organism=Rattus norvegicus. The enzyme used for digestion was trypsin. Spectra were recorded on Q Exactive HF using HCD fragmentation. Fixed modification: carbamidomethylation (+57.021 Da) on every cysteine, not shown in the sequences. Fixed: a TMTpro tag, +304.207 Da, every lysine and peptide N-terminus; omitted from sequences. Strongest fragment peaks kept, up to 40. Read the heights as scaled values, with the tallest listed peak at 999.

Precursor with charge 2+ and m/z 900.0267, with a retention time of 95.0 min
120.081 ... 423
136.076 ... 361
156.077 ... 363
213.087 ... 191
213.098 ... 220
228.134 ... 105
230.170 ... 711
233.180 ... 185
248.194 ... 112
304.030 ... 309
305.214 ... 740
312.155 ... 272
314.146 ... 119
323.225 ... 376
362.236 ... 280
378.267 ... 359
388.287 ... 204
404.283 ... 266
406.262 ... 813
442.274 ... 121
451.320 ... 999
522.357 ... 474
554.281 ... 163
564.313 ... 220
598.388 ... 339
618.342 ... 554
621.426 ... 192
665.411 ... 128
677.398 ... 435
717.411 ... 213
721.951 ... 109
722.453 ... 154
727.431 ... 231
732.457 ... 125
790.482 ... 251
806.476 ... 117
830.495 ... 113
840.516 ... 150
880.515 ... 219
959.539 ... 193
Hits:
* TPDVLEIEFK (prob. 0.99)
Elemental formula: C71[13C]14H137N13[15N]4O24 | Precursor mass error: +0.8 ppm | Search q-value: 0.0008 | Protein match: Argininosuccinate synthase (Ass1, P09034) | Organism: Rattus norvegicus | Stretches of unproven order: P2-D3
Ions assigned:
120.081  imm F
305.214  intact tag
312.155  PDV internal
378.267  a1+
406.262  b1+
451.320  y1+
554.281  PDVLE internal
598.388  y2+
618.342  b3+
717.411  b4+
727.431  y3+
830.495  b5+
840.516  y4+
959.539  b6+